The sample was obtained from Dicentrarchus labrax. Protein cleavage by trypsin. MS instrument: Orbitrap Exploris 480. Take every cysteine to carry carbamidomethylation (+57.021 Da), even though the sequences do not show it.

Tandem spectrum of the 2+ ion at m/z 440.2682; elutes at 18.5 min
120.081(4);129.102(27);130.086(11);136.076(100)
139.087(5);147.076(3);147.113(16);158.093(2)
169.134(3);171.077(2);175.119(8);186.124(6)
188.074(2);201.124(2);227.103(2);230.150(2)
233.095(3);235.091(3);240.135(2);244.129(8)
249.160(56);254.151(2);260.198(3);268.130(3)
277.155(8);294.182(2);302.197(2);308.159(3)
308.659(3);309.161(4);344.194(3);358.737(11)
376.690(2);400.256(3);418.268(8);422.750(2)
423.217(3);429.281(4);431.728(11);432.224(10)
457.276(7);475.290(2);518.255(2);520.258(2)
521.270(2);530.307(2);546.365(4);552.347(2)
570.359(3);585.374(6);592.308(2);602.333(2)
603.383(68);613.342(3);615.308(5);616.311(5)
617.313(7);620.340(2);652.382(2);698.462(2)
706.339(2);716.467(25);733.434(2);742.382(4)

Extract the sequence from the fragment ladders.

The precursor's neutral mass is 878.522 Da, given m/z 440.2682 and charge 2+.

The y-ion series, read from the C-terminus, with a start of 19.018 (water plus a proton):
y1 147.113: +128.095 = K
y2 260.198: +113.085 = L/I
y4 418.268: +158.070 = a mass that would fit A + S, or G + T
y5 546.365: +128.097 = K
y6 603.383: +57.018 = G
y7 716.467: +113.084 = L/I
Remaining mass between the last y ion and MH+: 163.06 = Y

Take a proton (1.007) as the start and read the b series from the N-terminus:
b2 277.155: +276.148 = a mass that would fit L/I + Y
b(n) 620.340: +343.185 = a gap of unknown composition
Last b -> MH+ - H2O (whole peptide): 241.18 = a mass that would fit K + L/I

These singly charged ions give only part of the sequence: YLGK{158.070}LK. L stands for leucine or isoleucine, which have the same mass.

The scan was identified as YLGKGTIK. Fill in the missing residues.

158.070 = GT (calculated 158.069)
Peptide mass: 878.523 Da (calculated).

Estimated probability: 99%
Labelled peaks: 136.076 Y immonium | 603.383 y6 | 249.160 a2 | 129.102 y1-H2O | 716.467 y7 | 147.113 y1 | 130.086 y1-NH3 | 358.737 y7²⁺ | 418.268 y4 | 277.155 b2 | 585.374 y6-H2O | 186.124 internal GK | 546.365 y5 | 344.194 internal GKGT | 260.198 y2 | 400.256 y4-H2O | 620.340 b6 | 698.462 y7-H2O | 302.197 y6²⁺ | 201.124 y4-NH3²⁺ | 602.333 b6-H2O